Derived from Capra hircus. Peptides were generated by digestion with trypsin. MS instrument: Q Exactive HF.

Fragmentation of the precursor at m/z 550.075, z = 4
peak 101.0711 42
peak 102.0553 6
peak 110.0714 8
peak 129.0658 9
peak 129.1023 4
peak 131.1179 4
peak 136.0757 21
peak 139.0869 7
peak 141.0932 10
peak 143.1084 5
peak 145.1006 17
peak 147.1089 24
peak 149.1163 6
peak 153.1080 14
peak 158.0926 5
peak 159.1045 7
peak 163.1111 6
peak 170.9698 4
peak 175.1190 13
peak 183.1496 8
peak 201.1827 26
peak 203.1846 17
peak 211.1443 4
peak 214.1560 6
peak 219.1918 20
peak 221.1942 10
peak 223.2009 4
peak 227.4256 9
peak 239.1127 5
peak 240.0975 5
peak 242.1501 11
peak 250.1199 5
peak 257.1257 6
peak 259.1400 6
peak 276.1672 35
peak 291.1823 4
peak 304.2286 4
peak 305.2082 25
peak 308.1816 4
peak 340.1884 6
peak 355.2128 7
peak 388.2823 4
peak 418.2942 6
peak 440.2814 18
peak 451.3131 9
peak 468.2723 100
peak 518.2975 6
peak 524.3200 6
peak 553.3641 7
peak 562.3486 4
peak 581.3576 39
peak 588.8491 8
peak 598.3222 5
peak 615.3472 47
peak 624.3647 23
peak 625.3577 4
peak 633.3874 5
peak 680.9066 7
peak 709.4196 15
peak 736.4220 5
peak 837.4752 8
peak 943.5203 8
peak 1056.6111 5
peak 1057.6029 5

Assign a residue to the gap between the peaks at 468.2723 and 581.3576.
Observed 113.0853, residue mass 113.0841, matched to leucine or isoleucine (L/I).

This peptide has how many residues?
Number of residues: 13.

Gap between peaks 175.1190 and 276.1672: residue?
A gap of 101.0482 fits threonine (T), residue mass 101.0477.

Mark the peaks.
175.1190 y1 +R
276.1672 y2 +T
518.2975 y4 +LE
615.3472 y5 +P
308.1816 y5²⁺
524.3200 y6²⁺ +K[+304.2054]
588.8491 y7²⁺ +E
624.3647 y8²⁺ +A
680.9066 y9²⁺ +L
468.2723 b1 +[+304.2054]-Y
581.3576 b2 +L
709.4196 b3 +Q
837.4752 b4 +Q
158.0926 y1-NH3
259.1400 y2-NH3
598.3222 y5-NH3
736.4220 y10-NH3²⁺
440.2814 a1
553.3641 a2
183.1496 int(PL-CO)
211.1443 int(PL)
214.1560 int(LQ-CO)
242.1501 int(LQ)
257.1257 int(QQ)
340.1884 int(PLE)
562.3486 int(EK[+304.2054])
633.3874 int(AEK[+304.2054])
101.0711 imm. Q
102.0553 imm. E
136.0757 imm. Y

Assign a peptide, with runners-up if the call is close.
[+304.2054]-YLQQLAEK[+304.2054]PLETR (confidence 0.99)

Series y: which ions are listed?
y1, y2, y4, y5, y6, y7, y8 and y9.

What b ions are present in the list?
b1, b2, b3 and b4.